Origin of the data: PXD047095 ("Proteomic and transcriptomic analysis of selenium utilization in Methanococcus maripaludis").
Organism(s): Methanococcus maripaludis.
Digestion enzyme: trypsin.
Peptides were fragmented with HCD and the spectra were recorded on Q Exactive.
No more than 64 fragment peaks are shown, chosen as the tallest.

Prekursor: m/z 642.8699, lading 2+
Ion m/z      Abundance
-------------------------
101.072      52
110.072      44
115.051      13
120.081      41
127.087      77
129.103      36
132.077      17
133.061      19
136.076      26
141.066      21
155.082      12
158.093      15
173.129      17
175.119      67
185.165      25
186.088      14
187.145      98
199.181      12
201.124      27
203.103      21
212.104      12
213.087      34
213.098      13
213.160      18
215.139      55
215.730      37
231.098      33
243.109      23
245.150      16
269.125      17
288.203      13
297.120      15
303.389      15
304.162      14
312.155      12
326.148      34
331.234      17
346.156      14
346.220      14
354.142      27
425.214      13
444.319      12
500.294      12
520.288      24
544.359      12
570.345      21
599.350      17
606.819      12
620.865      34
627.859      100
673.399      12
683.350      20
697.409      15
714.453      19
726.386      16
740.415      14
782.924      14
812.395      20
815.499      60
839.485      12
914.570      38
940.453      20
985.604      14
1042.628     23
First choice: GGQGAVTAAQILAK
Confidence: very strong
PTMs: none; Calculated mass: 1283.7197 Da; Precursor error: +4.3 ppm; Share of listed intensity explained: 22%; Cleavages seen: 8 of 13; Order not shown by the fragments: A8-Q10, L12-K14
Interpreted peaks: 815.499 -> y8, 101.072 -> imm(Q), 914.570 -> y9, 129.103 -> y1-H2O, 354.142 -> b5-NH3, 201.124 -> y2-NH3, 243.109 -> b3, 1042.628 -> y11, 714.453 -> y7, 331.234 -> y3, 985.604 -> y10, 115.051 -> b2, 444.319 -> y4